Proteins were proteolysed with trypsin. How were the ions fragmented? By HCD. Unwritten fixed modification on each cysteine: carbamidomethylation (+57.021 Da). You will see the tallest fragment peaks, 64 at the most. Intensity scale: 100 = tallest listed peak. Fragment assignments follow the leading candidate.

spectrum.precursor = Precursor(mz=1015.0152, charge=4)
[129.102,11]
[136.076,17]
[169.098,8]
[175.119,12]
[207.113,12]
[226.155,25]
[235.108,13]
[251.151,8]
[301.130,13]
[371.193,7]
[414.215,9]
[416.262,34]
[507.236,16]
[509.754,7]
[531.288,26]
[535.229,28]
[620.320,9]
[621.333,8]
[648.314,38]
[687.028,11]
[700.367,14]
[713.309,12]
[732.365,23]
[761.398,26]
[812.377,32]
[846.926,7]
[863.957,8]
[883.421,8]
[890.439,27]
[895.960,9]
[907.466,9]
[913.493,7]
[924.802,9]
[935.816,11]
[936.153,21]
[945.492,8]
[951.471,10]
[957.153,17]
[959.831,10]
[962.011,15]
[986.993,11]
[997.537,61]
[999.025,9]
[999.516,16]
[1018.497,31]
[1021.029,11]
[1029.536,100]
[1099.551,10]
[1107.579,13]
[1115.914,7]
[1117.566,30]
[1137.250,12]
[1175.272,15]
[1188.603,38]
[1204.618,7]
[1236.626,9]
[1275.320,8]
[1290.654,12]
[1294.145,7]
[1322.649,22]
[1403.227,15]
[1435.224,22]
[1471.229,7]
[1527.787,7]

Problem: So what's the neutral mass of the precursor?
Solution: A neutral mass of 4056.032 Da follows from (m/z − 1.00728) × 4.

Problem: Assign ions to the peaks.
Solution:
* 136.076 = imm. Y
* 169.098 = AP internal
* 175.119 = y1
* 207.113 = a2
* 226.155 = PK internal
* 235.108 = b2
* 251.151 = HL internal
* 301.130 = YH internal
* 371.193 = LEQ internal
* 414.215 = YHL internal
* 416.262 = y3
* 507.236 = a4
* 509.754 = b8++
* 531.288 = y4
* 535.229 = b4
* 620.320 = a5
* 648.314 = b5
* 700.367 = y12-CH4SO++
* 732.365 = y12++
* 761.398 = b6
* 863.957 = y15-CH4SO++
* 890.439 = b7
* 895.960 = y15++
* 913.493 = y16-CH4SO++
* 924.802 = y25+++
* 945.492 = y16++
* 957.153 = y26+++
* 997.537 = y18-CH4SO++
* 1018.497 = b8
* 1021.029 = y18-NH3++
* 1029.536 = y18++
* 1099.551 = y30+++
* 1107.579 = y20++
* 1117.566 = b9
* 1137.250 = y31+++
* 1188.603 = b10
* 1204.618 = y22-CH4SO++
* 1236.626 = y22++
* 1290.654 = y24-CH4SO++
* 1294.145 = y23++
* 1322.649 = y24++
* 1403.227 = y26-CH4SO++
* 1435.224 = y26++

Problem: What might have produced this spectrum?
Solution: AYYHLLEQVAPKGDEEGVPAVVIDM(ox)SGLREKDDIQR
Est. probability: 0.99

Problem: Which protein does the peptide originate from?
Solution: Plastin-2 (LCP1, P13796), residues 298 to 333.